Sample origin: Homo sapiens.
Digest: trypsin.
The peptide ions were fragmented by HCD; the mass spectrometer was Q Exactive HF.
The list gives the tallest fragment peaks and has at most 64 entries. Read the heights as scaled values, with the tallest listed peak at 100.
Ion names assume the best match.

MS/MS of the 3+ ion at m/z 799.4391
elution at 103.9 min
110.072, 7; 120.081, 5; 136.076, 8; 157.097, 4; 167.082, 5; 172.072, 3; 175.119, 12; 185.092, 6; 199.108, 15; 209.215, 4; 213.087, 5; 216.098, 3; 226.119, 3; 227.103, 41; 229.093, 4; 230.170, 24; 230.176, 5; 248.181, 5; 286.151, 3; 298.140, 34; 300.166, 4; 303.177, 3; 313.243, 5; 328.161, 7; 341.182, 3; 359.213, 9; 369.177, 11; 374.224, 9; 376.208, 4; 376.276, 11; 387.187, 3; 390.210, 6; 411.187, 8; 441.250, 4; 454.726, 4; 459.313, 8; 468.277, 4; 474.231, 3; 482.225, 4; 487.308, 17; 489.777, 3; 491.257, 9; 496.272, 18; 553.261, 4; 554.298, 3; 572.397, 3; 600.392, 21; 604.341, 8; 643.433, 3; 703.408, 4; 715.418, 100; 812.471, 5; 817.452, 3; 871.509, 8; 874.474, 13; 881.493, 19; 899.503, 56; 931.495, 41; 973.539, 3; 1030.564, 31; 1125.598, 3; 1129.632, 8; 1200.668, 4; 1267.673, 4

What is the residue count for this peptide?
It has 22 residues.

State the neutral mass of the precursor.
It is 2395.295 Da, since (m/z − 1.00728) × 3 gives that value.

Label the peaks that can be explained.
internal VG = 157.10, internal PS-H2O = 167.08, internal GN = 172.07, y1+ = 175.12, internal PS = 185.09, internal PE-CO = 199.11, internal DP = 213.09, internal SQ = 216.10, internal PE = 227.10, internal GGN = 229.09, tag ion = 230.17, y2-NH3+ = 286.15, internal PEA = 298.14, y2+ = 303.18, internal VGGN = 328.16, internal PEAA = 369.18, b2+ = 374.22, y3+ = 390.21, internal PSPE = 411.19, a3+ = 459.31, y4-NH3+ = 474.23, internal PSPEA = 482.23, b3+ = 487.31, y4+ = 491.26, internal PSPEAA = 553.26, a4+ = 572.40, b4+ = 600.39, y5+ = 604.34, y6+ = 703.41, b5+ = 715.42, b6+ = 812.47, y7+ = 817.45, a7+ = 871.51, y8+ = 874.47, b7-H2O+ = 881.49, b7+ = 899.50, y9+ = 931.50, y10+ = 1030.56, b9+ = 1125.60, y11+ = 1129.63, y12+ = 1200.67, b11+ = 1267.67

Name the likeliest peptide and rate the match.
[TMT6plex]-GSILDPSPEAAVVGGNVLTSQR
Match probability: 0.99

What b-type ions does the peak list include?
b2, b3, b4, b5, b6, b7, b9 and b11.